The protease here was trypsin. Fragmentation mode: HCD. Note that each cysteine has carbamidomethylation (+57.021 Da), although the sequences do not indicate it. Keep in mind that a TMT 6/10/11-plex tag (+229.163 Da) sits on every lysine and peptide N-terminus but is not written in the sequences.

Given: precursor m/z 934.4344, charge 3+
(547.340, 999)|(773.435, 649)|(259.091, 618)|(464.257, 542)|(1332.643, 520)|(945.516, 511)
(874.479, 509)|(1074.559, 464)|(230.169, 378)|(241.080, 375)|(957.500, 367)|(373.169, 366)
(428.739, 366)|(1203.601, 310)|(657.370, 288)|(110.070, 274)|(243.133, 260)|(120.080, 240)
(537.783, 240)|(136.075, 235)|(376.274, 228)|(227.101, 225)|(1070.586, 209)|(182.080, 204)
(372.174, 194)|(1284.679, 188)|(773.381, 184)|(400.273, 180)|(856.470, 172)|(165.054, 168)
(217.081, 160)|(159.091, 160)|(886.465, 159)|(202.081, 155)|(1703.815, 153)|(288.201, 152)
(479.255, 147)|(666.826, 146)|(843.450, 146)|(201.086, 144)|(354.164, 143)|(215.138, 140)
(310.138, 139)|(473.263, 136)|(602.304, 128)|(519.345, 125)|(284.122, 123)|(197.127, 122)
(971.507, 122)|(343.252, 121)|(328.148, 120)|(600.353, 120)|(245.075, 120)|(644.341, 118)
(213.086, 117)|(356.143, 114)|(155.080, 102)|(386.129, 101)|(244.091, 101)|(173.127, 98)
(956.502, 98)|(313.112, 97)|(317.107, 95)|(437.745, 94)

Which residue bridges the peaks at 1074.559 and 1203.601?
The distance between the peaks is 129.042, which fits the residue mass of glutamate (E), 129.043.

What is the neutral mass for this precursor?
Take the m/z, subtract 1.00728, multiply what remains by 3, and you get 2800.281 Da.

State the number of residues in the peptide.
Its length is 23 residues.

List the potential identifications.
IGFPETAEEELEEIASENSDSIY - 99%

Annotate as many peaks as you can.
imm F 120.080, imm Y 136.075, y1 182.080, tag ion 230.169, internal PET-H2O 310.138, internal NSD 317.107, internal PET 328.148, b1 343.252, internal EEL-H2O 354.164, internal EEL 372.174, b2 400.273, a3 519.345, b3 547.340, b5 773.435, b6-H2O 856.470, b6 874.479, b7 945.516, b8 1074.559, b9 1203.601, b10 1332.643, b13 1703.815

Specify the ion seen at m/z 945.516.
At m/z 945.516 the ion is b7, which denotes the first 7 residues (IGFPETA), charge 1+.

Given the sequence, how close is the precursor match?
Referenced to the computed m/z of 934.4412, the error is -7.3 ppm.